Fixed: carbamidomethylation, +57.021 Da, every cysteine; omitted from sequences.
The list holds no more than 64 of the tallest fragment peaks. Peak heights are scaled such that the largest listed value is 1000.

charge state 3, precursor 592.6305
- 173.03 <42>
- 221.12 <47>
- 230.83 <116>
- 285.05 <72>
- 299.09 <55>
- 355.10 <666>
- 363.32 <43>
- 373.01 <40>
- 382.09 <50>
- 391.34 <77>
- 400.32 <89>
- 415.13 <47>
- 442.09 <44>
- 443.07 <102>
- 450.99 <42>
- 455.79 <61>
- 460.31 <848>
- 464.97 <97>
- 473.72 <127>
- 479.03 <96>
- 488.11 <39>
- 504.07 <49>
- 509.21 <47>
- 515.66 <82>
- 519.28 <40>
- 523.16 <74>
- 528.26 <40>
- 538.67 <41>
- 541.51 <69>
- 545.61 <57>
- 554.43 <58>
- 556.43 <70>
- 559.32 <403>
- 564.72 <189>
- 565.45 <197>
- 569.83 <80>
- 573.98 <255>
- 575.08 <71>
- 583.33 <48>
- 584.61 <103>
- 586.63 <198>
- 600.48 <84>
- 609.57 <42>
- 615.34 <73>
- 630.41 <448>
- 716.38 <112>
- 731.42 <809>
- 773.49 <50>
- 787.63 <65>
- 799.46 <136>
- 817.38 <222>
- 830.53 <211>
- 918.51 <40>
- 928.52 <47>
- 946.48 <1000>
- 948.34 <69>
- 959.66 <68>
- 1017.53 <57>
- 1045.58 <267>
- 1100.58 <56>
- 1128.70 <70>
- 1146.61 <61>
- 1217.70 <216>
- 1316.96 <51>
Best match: VRDEDTTEVTAVPSTR [confident]
Mods: none
Formula: C72H122N22O30
Calculated mass: 1774.8697 Da
Error: -0.0 ppm
Share of listed intensity explained: 67%
Bond coverage: 9 of 15
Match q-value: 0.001
Marked peaks: 946.48: b(8), 460.31: y(4), 731.42: y(7), 630.41: y(6), 559.32: y(5), 1045.58: b(9), 573.98: b(10)^2, 817.38: b(7), 1217.70: b(11), 830.53: y(8), 586.63: p-18^3, 564.72: b(10)-18^2, 799.46: b(7)-18, 473.72: b(8)^2, 230.83: y(4)^2, 716.38: b(6), 464.97: b(8)-18^2, 400.32: b(7)-18^2, 600.48: b(11)-18^2, 615.34: b(5), 959.66: y(9), 1146.61: b(10), 928.52: b(8)-18, 363.32: y(3), 609.57: b(11)^2

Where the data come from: Recorded for this sample: run type: fraction series; organism: Candidatus Nanohaloarchaeum antarcticus with Halorubrum lacusprofundi (enrichment co-culture); material: cells (whole cell protein extract); extract: SDS-PAGE gel slice, in-gel trypsin digest; fraction: gel slice above 315 kDa. Digest: trypsin. The peptides were measured on Orbitrap Fusion Lumos. Low-resolution MS/MS; allow 0.5 m/z on fragment masses.